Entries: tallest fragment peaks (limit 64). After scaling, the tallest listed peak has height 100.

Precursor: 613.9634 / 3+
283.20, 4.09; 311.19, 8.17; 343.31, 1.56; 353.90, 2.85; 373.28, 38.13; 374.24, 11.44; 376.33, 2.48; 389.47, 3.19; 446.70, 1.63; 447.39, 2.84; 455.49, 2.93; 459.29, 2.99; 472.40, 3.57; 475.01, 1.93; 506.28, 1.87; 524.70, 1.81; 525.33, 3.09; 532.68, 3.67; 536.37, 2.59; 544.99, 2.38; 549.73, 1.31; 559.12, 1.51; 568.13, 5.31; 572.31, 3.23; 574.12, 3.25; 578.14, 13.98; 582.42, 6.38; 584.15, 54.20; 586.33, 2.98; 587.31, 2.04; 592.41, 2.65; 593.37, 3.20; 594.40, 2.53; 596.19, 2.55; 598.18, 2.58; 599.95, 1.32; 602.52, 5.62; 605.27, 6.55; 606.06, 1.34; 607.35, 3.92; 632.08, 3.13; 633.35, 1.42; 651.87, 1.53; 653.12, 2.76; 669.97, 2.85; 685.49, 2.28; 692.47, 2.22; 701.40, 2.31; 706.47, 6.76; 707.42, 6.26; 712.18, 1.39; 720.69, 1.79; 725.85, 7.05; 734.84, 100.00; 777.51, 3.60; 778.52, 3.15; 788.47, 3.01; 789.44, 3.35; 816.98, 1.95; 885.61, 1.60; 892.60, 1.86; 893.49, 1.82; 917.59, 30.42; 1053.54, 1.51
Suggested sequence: (tmt)-YDVVADC(cam)SDNVPTR
Match confidence: 0.90
Mods: a TMT 6/10/11-plex tag on the N-terminus and carbamidomethylation on C7
Calculated monoisotopic mass: 1838.8672 Da
Source protein: Adenylyltransferase and sulfurtransferase MOCS3 (MOCS3, O95396)
Taxon: Homo sapiens
Neutral mass: 1838.868 Da
Assignments:
283.20, 4.09 "?"; 311.19, 8.17 "?"; 343.31, 1.56 "?"; 353.90, 2.85 "?"; 373.28, 38.13 "y3"; 374.24, 11.44 "y3 isotope"; 376.33, 2.48 "?"; 389.47, 3.19 "?"; 446.70, 1.63 "?"; 447.39, 2.84 "?"; 455.49, 2.93 "?"; 459.29, 2.99 "?"; 472.40, 3.57 "y4"; 475.01, 1.93 "?"; 506.28, 1.87 "?"; 524.70, 1.81 "?"; 525.33, 3.09 "?"; 532.68, 3.67 "?"; 536.37, 2.59 "?"; 544.99, 2.38 "?"; 549.73, 1.31 "?"; 559.12, 1.51 "?"; 568.13, 5.31 "?"; 572.31, 3.23 "?"; 574.12, 3.25 "?"; 578.14, 13.98 "?"; 582.42, 6.38 "?"; 584.15, 54.20 "?"; 586.33, 2.98 "y5"; 587.31, 2.04 "?"; 592.41, 2.65 "?"; 593.37, 3.20 "?"; 594.40, 2.53 "?"; 596.19, 2.55 "?"; 598.18, 2.58 "?"; 599.95, 1.32 "?"; 602.52, 5.62 "?"; 605.27, 6.55 "?"; 606.06, 1.34 "?"; 607.35, 3.92 "b3"; 632.08, 3.13 "?"; 633.35, 1.42 "?"; 651.87, 1.53 "?"; 653.12, 2.76 "?"; 669.97, 2.85 "?"; 685.49, 2.28 "?"; 692.47, 2.22 "?"; 701.40, 2.31 "y6"; 706.47, 6.76 "b4"; 707.42, 6.26 "?"; 712.18, 1.39 "?"; 720.69, 1.79 "?"; 725.85, 7.05 "?"; 734.84, 100.00 "?"; 777.51, 3.60 "b5"; 778.52, 3.15 "?"; 788.47, 3.01 "y7"; 789.44, 3.35 "?"; 816.98, 1.95 "?"; 885.61, 1.60 "?"; 892.60, 1.86 "?"; 893.49, 1.82 "?"; 917.59, 30.42 "?"; 1053.54, 1.51 "?"

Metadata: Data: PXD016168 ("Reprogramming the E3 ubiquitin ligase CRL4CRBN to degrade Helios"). Taxonomy: Homo sapiens. Peptides were generated by digestion with trypsin. These are CID spectra acquired on Orbitrap Fusion Lumos. Expect fragment mass errors of up to 0.5 m/z.